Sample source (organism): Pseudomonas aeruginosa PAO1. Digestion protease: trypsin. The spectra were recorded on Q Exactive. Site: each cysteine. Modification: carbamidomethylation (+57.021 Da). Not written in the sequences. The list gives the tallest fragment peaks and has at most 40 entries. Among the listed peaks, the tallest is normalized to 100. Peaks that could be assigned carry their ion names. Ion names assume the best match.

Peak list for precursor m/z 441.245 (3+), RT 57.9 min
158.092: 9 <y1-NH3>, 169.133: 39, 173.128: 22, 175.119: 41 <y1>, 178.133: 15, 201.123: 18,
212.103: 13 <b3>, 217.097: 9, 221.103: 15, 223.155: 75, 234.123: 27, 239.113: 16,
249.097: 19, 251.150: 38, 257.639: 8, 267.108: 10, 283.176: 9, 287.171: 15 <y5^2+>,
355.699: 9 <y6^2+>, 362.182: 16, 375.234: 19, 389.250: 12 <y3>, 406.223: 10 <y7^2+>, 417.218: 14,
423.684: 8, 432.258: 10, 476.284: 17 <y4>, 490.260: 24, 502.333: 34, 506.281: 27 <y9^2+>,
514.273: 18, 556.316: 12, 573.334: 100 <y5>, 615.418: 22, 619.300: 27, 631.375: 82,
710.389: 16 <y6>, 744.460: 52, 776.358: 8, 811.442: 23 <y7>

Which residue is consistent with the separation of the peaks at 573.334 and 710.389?
Observed difference: 137.055. Matching residue: histidine (H). Residue mass: 137.059.

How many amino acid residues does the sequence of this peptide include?
Residue count: 13.

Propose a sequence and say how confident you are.
GGPVTVTHPSITR (very high, 99%)

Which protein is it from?
Nucleotide sugar epimerase/dehydratase WbpM (wbpM, Q9HZ86), residues 501 to 513.

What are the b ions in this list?
b3.